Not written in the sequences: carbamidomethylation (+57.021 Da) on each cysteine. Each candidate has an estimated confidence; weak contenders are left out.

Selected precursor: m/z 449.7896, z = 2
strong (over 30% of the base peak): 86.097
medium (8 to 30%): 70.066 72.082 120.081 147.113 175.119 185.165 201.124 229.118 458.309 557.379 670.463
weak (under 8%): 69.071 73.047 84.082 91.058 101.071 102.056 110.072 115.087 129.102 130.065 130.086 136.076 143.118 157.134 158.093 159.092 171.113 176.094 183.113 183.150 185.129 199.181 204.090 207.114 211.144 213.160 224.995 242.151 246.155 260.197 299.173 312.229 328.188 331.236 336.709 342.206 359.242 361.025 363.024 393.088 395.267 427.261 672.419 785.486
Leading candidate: IDLVVLAR
Confidence: secure
Elemental formula: C41H75N11O11; Theoretical neutral mass: 897.5648 Da; Bonds covered: 7 of 7; Taxon: Frankia alni
Peak assignments: 72.082 immonium V, 86.097 immonium L/I, 157.134 int LA-CO, 158.093 y1-NH3, 175.119 y1, 185.129 int LA, 185.165 int LV-CO, 201.124 a2, 213.160 int LV, 229.118 b2, 246.155 y2, 312.229 int LVV, 328.188 int DLV, 342.206 b3, 359.242 y3, 458.309 y4, 557.379 y5, 670.463 y6, 785.486 y7

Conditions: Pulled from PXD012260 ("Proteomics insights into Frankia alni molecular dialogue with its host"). Organism: Frankia alni ACN14a. The sample was digested using trypsin. The instrument in this experiment was Q Exactive.